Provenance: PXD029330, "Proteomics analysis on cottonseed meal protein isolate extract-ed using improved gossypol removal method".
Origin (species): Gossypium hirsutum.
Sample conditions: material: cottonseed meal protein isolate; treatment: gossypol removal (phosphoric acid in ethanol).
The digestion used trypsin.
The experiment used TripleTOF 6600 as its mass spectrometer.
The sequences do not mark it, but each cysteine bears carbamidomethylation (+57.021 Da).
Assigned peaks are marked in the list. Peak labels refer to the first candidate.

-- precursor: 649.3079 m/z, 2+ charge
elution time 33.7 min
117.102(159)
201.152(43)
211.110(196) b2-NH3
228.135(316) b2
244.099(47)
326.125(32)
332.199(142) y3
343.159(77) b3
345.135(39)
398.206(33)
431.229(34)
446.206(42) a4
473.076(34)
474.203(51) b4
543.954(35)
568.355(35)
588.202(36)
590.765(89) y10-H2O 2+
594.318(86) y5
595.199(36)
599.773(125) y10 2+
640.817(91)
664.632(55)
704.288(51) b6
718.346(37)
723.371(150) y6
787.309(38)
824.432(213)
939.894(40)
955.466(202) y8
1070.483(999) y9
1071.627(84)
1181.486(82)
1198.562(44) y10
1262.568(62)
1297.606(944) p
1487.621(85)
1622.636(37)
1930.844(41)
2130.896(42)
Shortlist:
* VQDMTEYVGQK: almost certain
Modified residues: none | Mass error: -0.6 ppm | Matched intensity: 70% | Cleavages seen: 7 of 10 | Protein match: Oleosin 18.2 kDa (MATP6-A, P29527) | Location: 138-148 | Measured neutral mass: 1296.601 Da | Stretches of unproven order: Y7-V8, G9-K11